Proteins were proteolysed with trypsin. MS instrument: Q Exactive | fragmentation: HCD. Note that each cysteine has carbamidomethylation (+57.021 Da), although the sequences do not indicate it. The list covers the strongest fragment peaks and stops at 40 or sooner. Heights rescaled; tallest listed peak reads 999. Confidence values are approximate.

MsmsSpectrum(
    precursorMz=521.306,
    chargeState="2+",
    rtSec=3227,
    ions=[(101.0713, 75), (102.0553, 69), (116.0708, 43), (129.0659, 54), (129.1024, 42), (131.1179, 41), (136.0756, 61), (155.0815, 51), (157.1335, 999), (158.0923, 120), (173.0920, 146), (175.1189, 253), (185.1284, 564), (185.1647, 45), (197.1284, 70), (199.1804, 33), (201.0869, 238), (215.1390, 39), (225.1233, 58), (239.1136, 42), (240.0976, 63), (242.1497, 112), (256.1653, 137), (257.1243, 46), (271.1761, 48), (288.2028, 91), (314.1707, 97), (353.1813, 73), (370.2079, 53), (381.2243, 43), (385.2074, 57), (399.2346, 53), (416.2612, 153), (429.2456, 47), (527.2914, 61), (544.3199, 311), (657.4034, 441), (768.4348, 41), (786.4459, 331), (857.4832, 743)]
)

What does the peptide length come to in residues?
9 residues in total.

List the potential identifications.
1. ALAELQQLR [0.99]

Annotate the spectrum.
  101.0713 Q immonium
  102.0553 E immonium
  157.1335 a2
  158.0923 y1-NH3
  173.0920 int. AE-CO
  175.1189 y1
  185.1284 b2
  201.0869 int. AE
  242.1497 int. LQ
  256.1653 b3
  257.1243 int. QQ
  271.1761 y2-NH3
  288.2028 y2
  314.1707 int. LAE
  370.2079 int. LQQ
  385.2074 b4
  399.2346 y3-NH3
  416.2612 y3
  429.2456 y7^2
  527.2914 y4-NH3
  544.3199 y4
  657.4034 y5
  768.4348 y6-H2O
  786.4459 y6
  857.4832 y7